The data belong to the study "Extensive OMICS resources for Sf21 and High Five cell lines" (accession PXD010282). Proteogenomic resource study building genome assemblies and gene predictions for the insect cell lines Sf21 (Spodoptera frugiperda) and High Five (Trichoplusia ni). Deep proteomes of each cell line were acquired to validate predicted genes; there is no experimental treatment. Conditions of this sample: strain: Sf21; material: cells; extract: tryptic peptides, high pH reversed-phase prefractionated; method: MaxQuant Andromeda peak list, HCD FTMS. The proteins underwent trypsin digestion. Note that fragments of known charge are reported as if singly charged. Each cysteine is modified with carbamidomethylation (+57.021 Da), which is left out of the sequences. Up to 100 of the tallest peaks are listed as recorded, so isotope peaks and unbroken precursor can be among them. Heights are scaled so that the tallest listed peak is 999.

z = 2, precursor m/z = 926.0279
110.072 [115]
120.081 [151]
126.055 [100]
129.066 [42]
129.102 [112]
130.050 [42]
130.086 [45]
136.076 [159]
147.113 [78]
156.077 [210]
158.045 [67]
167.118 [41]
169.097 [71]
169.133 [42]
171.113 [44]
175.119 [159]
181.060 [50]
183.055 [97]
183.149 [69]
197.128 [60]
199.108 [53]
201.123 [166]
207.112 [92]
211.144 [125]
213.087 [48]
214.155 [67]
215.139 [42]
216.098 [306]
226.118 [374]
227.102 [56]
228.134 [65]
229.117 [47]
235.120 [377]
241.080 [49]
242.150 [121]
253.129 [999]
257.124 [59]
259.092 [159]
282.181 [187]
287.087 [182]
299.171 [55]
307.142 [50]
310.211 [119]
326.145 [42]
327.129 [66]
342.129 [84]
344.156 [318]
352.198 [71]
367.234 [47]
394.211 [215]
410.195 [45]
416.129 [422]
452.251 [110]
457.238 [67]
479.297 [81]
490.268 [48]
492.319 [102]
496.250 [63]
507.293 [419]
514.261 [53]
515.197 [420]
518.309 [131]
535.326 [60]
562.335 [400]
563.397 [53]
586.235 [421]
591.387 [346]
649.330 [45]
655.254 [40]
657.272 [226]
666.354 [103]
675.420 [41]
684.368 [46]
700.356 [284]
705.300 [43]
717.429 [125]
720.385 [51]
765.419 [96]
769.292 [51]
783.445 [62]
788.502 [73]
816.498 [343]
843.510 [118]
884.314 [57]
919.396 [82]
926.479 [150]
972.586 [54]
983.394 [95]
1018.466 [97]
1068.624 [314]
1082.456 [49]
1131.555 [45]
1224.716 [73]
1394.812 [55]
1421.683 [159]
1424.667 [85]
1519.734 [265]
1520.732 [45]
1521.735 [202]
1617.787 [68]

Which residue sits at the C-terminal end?
Histidine, symbol H.

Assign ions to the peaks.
{"156.08": "y1", "253.13": "y2", "352.20": "y3", "562.34": "y5", "675.42": "y6", "843.51": "y8", "1068.62": "y10", "1224.72": "y12", "1394.81": "y14", "216.10": "b2", "344.16": "b3", "457.24": "b4", "514.26": "b5", "684.37": "b7", "783.45": "b8", "235.12": "y2-18", "326.15": "b3-18", "327.13": "b3-17", "496.25": "b5-18", "666.35": "b7-18", "765.42": "b8-18", "228.13": "int GLG", "282.18": "int PAL", "299.17": "int QLG", "310.21": "int PLV", "367.23": "int LGVP", "394.21": "int PQPA", "492.32": "int PALPL", "507.29": "int PQPAL", "591.39": "int PALPLV", "110.07": "Imm-H"}

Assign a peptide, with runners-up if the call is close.
SQQLGLGVPQPALPLVPH [99%]

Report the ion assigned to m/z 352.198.
The peak at m/z 352.198 is the ion y3, which here means the last 3 residues (VPH), charge 1+.